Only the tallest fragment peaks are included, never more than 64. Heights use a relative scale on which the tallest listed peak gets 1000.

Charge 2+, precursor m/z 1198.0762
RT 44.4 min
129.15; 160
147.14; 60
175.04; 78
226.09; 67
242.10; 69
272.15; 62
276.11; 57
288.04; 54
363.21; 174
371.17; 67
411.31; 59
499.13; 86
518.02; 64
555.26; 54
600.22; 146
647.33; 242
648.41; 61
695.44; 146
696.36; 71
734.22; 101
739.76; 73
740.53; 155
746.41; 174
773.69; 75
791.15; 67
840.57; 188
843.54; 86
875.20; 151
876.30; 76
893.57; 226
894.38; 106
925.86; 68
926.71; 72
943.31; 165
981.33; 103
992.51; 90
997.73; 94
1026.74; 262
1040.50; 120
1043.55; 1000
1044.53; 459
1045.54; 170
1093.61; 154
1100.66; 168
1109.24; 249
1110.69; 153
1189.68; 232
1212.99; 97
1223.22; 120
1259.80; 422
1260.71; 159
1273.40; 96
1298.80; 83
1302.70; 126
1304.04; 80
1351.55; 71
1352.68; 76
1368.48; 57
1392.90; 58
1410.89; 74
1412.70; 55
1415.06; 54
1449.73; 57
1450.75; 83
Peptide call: LKENDENCGPTTTVFVGNISEK
Certainty: 0.99
PTMs: none
Precursor error: +0.2 ppm
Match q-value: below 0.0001
From protein: RNA-binding protein 25 (Rbm25, B2RY56)
Neutral mass: 2394.138 Da
Residues the ladder does not order: L1-K2, N4-D5, E6-N7, G17-I19
Fragment assignments: 147.14 (y_1) | 276.11 (y_2) | 363.21 (y_3) | 647.33 (y_6) | 746.41 (y_7) | 893.57 (y_8) | 992.51 (y_9) | 1093.61 (y_10) | 1392.90 (y_13) | 1449.73 (y_14) | 242.10 (b_2) | 371.17 (b_3) | 600.22 (b_5) | 843.54 (b_7) | 1100.66 (b_10) | 1302.70 (b_12) | 129.15 (y_1-H2O) | 894.38 (y_8+i)

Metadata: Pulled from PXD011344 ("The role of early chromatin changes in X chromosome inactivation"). The material is from Mus musculus. The sample: strain: TX1072 female embryonic stem cell line or derived clone; material: embryonic stem cell nuclear extract; extract: anti-FLAG immunoprecipitation, on-bead digest. enzyme=trypsin. Tandem mass spectra were obtained on Orbitrap Fusion by means of HCD fragmentation. Fragment m/z values are accurate only to about 0.5.